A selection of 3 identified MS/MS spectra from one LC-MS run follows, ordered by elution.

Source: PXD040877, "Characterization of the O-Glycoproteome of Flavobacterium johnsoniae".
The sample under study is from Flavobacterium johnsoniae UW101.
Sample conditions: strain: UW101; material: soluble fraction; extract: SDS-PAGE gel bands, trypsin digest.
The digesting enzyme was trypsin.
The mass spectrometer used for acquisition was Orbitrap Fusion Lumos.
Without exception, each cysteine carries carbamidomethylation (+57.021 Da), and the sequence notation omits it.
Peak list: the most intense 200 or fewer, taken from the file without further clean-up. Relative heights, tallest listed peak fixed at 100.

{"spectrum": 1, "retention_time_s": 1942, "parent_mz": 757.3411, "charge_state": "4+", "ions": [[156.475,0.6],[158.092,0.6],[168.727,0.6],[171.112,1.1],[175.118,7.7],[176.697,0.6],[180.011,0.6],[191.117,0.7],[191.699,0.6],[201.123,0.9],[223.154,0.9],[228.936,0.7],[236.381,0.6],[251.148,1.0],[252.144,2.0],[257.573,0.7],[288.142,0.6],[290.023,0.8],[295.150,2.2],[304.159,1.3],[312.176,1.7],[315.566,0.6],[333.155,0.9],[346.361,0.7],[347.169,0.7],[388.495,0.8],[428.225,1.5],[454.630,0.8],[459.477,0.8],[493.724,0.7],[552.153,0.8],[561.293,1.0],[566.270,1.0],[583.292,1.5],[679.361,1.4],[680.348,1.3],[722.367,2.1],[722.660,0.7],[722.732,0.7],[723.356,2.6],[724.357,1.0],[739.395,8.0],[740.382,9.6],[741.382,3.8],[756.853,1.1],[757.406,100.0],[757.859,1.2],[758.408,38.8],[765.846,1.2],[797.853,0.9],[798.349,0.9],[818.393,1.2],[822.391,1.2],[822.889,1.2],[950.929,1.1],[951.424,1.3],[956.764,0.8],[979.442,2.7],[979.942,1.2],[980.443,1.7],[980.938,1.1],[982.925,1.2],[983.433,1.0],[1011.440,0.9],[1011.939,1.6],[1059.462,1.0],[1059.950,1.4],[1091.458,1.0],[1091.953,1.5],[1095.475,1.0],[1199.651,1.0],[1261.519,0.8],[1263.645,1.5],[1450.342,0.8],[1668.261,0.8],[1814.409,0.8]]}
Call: IGATVFANACGPCIGM[+15.9949]WDRDGAEKEER, probability 90%
PTMs: oxidation on M16 | Chemical formula: C126H196N38O43S3 | Source protein: Aconitate hydratase A (Fjoh_1952, A5FII8) | Residues: 424-450 | Residues the ladder does not order: I1-G2, A3-A9, P12-I14, G15-D20, G21-E23, K24-E25
Assignments: 175.118 y1, 304.159 y2, 561.293 y4, 818.393 y7, 797.853 y13++, 982.925 y16++, 1011.440 y17++, 1091.458 y18++, 171.112 b2, 158.092 y1-NH3, 765.846 y13-CH4SO++, 950.929 y16-CH4SO++, 979.442 y17-CH4SO++, 798.349 y13++ isotope, 951.424 y16-CH4SO++ isotope, 979.942 y17-CH4SO++ isotope, 980.443 y17-CH4SO++ 2nd isotope, 980.938 y17-CH4SO++ 3rd isotope, 983.433 y16++ isotope, 1011.939 y17++ isotope, 1091.953 y18++ isotope

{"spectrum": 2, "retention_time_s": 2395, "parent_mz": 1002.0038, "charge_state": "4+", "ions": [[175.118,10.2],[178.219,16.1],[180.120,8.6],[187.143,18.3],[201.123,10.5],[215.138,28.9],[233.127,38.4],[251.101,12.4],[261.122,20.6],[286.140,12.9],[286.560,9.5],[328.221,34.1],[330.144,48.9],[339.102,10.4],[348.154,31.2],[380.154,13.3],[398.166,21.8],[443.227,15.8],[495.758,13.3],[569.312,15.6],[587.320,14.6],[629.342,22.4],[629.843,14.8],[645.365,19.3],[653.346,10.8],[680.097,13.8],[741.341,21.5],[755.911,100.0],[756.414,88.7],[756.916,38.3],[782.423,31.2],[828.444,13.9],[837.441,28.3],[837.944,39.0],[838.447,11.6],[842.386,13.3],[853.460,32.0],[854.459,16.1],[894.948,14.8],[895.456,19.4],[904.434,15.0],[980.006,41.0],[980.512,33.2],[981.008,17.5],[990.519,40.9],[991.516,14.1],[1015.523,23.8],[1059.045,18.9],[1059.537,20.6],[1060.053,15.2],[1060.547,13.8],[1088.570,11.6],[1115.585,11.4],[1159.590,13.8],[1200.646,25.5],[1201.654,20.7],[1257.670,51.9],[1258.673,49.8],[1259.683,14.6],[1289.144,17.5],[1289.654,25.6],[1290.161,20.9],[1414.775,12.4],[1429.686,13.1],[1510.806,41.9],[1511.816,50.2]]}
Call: TLLMQTPDGQITEPYSISAGLDYPGVGPLHAHLAQTGR, probability 90%
PTMs: none | Chemical formula: C177H278N48O56S | Source protein: Tryptophan synthase beta chain (trpB, A5FA73) | Residues: 287-324 | Residues the ladder does not order: T1-L2, M4-Q5, T6-E13, P14-S16, G20-L21, P24-V26, P28-L29, L33-G37
Assignments: 175.118 y1, 645.365 y6, 782.423 y7, 853.460 y8, 990.519 y9, 495.758 y9++, 1200.646 y11, 1257.670 y12, 629.342 y12++, 1510.806 y15, 755.911 y15++, 837.441 y16++, 894.948 y17++, 980.006 y19++, 1015.523 y20++, 1059.045 y21++, 1115.585 y22++, 1289.144 y25++, 215.138 b2, 328.221 b3, 587.320 b5, 828.444 y16-H2O++, 569.312 b5-H2O, 187.143 a2, 201.123 int. SI, 233.127 int. PY-CO, 251.101 int. YS, 261.122 int. PY, 286.140 int. GLD, 330.144 int. PYS-H2O, 348.154 int. PYS, 398.166 int. PDGQ, 629.843 y12++ isotope, 756.414 y15++ isotope, 756.916 y15++ 2nd isotope, 837.944 y16++ isotope, 838.447 y16++ 2nd isotope, 854.459 y8 isotope, 895.456 y17++ isotope, 980.512 y19++ isotope, 981.008 y19++ 2nd isotope, 991.516 y9 isotope, 1201.654 y11 isotope, 1258.673 y12 isotope, 1259.683 y12 2nd isotope, 1289.654 y25++ isotope, 1290.161 y25++ 2nd isotope, 1511.816 y15 isotope

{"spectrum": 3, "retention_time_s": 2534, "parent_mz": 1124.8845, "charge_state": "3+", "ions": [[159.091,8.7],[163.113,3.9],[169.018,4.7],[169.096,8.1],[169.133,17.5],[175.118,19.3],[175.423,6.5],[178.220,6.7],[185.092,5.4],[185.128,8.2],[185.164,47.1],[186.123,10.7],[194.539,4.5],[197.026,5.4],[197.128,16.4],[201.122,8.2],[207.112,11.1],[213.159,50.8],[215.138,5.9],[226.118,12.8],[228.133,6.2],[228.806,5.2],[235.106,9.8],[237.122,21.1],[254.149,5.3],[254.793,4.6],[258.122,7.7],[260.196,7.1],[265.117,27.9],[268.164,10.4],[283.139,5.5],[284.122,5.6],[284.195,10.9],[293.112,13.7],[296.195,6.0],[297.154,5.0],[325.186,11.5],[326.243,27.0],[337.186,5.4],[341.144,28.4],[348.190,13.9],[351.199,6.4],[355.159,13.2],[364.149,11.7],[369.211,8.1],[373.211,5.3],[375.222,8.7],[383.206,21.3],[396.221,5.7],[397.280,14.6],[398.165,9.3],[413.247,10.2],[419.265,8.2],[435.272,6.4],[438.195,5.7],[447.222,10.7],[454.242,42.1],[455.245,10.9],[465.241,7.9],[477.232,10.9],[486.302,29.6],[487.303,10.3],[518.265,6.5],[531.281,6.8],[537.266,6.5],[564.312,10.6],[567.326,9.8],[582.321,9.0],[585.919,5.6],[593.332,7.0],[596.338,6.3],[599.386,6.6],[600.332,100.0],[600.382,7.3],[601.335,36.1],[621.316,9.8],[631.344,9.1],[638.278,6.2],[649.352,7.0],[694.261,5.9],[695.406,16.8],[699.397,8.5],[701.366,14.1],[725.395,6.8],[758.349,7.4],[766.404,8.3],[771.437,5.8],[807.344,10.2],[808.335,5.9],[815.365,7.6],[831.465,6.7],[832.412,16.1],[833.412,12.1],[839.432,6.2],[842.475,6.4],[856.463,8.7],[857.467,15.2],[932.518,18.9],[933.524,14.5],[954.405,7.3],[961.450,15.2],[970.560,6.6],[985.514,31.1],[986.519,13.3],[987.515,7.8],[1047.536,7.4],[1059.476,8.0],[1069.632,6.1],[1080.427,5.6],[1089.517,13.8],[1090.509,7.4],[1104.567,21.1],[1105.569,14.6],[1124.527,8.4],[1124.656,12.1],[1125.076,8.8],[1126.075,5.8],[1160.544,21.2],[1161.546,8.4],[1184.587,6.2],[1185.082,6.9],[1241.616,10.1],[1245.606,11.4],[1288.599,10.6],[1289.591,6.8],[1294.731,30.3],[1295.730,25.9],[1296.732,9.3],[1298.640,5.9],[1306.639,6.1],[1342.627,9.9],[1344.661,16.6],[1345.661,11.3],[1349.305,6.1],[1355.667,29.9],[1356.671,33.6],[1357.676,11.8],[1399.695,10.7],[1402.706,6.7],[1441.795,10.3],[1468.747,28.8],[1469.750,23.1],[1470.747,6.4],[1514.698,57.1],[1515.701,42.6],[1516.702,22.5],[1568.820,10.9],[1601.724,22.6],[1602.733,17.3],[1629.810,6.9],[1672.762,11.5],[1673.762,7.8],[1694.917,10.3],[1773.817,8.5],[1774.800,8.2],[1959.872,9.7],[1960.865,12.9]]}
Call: IVLAYEPVWAIGTGETASPEQAQEMHEFIR, probability 99%
PTMs: none | Chemical formula: C152H230N38O47S | Source protein: Triosephosphate isomerase (tpiA, A5FE44) | Residues: 162-191 | Residues the ladder does not order: I1-V2, Y5-E6, P7-I11, G12-T13, G14-E15, P19-E20, F28-I29
Assignments: 175.118 y1, 435.272 y3, 564.312 y4, 701.366 y5, 832.412 y6, 961.450 y7, 1089.517 y8, 1160.544 y9, 1288.599 y10, 1514.698 y12, 1601.724 y13, 1672.762 y14, 1773.817 y15, 1959.872 y17, 1059.476 y19++, 1342.627 y24++, 213.159 b2, 326.243 b3, 397.280 b4, 1294.731 b12-H2O, 185.164 a2, 284.195 int. VLA, 348.190 int. LAY, 355.159 int. PEQ, 364.149 int. AYE, 383.206 int. PVW, 454.242 int. PVWA, 477.232 int. LAYE, 567.326 int. PVWAI, 159.091 imm(W), 455.245 int. PVWA isotope, 833.412 y6 isotope, 1161.546 y9 isotope, 1295.730 b12-H2O isotope, 1296.732 b12-H2O 2nd isotope, 1515.701 y12 isotope, 1516.702 y12 2nd isotope, 1602.733 y13 isotope, 1673.762 y14 isotope, 1960.865 y17 isotope
Likely co-fragmented peptide: TYLSLALDKPANDISAMVIGGHGDTTMIPLTR, 3+, precursor 1124.58. Ions: 265.117 b2, 486.302 y4, 599.386 y5, 649.352 b6, 932.518 y8, 1104.567 y10, 1241.616 y11, 1298.640 y12, 1355.667 y13, 1402.706 b13, 1468.747 y14